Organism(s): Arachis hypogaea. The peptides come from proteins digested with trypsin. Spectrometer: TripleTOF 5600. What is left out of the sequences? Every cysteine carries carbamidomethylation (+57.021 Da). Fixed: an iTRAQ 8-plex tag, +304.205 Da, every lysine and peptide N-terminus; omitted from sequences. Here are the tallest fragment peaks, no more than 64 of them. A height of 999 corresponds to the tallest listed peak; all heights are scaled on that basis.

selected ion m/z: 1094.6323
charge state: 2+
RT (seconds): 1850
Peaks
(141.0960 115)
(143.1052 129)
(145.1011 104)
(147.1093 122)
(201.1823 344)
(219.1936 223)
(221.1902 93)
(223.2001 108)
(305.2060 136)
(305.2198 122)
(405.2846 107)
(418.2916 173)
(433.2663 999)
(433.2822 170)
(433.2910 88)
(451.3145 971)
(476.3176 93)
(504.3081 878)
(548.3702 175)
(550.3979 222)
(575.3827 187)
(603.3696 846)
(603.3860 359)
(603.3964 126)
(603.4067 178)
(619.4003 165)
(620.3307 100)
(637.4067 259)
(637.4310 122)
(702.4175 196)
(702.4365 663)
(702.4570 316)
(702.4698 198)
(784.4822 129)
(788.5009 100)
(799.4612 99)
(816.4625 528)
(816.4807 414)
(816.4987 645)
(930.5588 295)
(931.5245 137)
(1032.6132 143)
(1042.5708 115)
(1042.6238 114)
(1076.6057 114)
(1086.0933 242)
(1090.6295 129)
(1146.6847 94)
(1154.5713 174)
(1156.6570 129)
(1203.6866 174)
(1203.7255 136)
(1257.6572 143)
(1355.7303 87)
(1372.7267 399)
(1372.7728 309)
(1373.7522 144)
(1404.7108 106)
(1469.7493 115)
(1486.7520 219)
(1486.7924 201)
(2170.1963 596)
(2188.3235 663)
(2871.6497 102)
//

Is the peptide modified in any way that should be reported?
No, there is none to report.

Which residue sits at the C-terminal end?
K, lysine.

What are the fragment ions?
451.3145 y1 +K
637.4067 y3 +SV
784.4822 y4 +F
1372.7267 y9
1486.7924 y10 +N
433.2663 b1 +Q
504.3081 b2 +A
603.3696 b3 +V
702.4365 b4 +V
816.4807 b5 +N
1042.5708 b7 +PE
1257.6572 b9 +NT
1404.7108 b10 +F
619.4003 y3-H2O
1469.7493 y10-NH3
799.4612 b5-NH3
575.3827 a3
1086.0933 precursor-NH3++

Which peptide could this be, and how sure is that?
QAVVNPENTFFSVK, probability 0.99

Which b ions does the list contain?
b1, b2, b3, b4, b5, b7, b9 and b10.

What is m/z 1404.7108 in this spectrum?
m/z 1404.7108 is b10: the first 10 residues (QAVVNPENTF), charge 1+.

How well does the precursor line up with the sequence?
Compared with the calculated m/z (1094.6147), the error amounts to +16.0 ppm.